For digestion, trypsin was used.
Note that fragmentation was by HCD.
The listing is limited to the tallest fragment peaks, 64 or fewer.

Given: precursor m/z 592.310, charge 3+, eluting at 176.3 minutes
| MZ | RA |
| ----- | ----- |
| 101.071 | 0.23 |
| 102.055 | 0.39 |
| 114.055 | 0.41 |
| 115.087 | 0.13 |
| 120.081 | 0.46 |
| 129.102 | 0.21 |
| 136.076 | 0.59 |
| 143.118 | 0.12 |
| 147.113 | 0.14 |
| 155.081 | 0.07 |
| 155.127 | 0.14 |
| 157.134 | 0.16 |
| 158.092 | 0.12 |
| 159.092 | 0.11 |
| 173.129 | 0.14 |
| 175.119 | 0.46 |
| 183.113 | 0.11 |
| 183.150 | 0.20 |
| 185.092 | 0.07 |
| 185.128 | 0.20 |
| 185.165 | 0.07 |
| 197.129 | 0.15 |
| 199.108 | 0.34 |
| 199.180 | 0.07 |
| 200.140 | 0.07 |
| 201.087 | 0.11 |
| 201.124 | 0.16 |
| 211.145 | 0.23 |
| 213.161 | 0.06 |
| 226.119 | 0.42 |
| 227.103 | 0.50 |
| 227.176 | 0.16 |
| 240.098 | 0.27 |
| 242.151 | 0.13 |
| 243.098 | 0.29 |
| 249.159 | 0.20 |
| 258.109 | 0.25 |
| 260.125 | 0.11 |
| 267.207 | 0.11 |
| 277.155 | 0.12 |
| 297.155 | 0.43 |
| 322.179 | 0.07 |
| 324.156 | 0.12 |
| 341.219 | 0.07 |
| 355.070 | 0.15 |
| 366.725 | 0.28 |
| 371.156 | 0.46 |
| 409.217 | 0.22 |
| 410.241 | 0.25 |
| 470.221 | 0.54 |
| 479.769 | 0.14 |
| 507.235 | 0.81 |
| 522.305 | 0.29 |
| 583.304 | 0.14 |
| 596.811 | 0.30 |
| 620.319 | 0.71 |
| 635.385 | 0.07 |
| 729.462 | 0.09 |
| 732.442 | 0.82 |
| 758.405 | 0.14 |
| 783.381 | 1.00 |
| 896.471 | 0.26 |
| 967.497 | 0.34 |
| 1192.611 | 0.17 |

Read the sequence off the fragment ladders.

The 3+ precursor ion, m/z 592.310, has neutral mass 1773.908 Da.

y series, C-terminal residue first, counted from water plus a proton (19.018):
y1 175.119: +156.101 = R
y? 507.235: +332.116 = a gap (residues unknown)
y? 620.319: +113.084 = L/I
y? 783.381: +163.062 = Y
y? 896.471: +113.090 = L/I
y? 967.497: +71.026 = A
y? 1192.611: +225.114 = a mass that would fit P + Q
MH+ minus the last y ion: 582.30 = a gap (residues unknown)

b series read N-terminus first; origin at a proton (1.007):
b1 114.055: +113.048 = A with the terminal +42.01
b2 243.098: +129.043 = E
b3 371.156: +128.058 = Q
b4 470.221: +99.065 = V
b5 583.304: +113.083 = L/I

That gives (ac)-AEQVL[225.114]ALYL[332.116]R; these steps do not settle the rest. Leu and Ile weigh the same, so both are written L.

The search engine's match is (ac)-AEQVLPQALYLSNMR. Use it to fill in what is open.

225.114 = PQ (calculated 225.111)
332.116 = SNM (calculated 332.115)
The peptide's calculated mass is 1773.908 Da.

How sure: 99%
Explained peaks: 783.381 is y6, 507.235 is y4, 620.319 is y5, 136.076 is immonium Y, 470.221 is b4, 371.156 is b3, 175.119 is y1, 297.155 is int(PQA), 226.119 is int(PQ), 114.055 is b1, 102.055 is immonium E, 967.497 is y8, 596.811 is y10 2+, 243.098 is b2, 240.098 is int(EQ-H2O), 896.471 is y7, 410.241 is int(LPQA), 258.109 is int(EQ), 211.145 is int(LP), 101.071 is immonium Q, 183.150 is int(LP-CO), 249.159 is int(LY-CO), 185.128 is int(AL), 1192.611 is y10, 157.134 is int(AL-CO), 201.124 is int(LS), 583.304 is b5, 173.129 is int(LS-CO), 758.405 is y13-NH3 2+, 277.155 is int(LY), 158.092 is y1-NH3, 183.113 is int(LS-H2O), 341.219 is int(QVL), 185.165 is int(VL-CO), 213.161 is int(VL)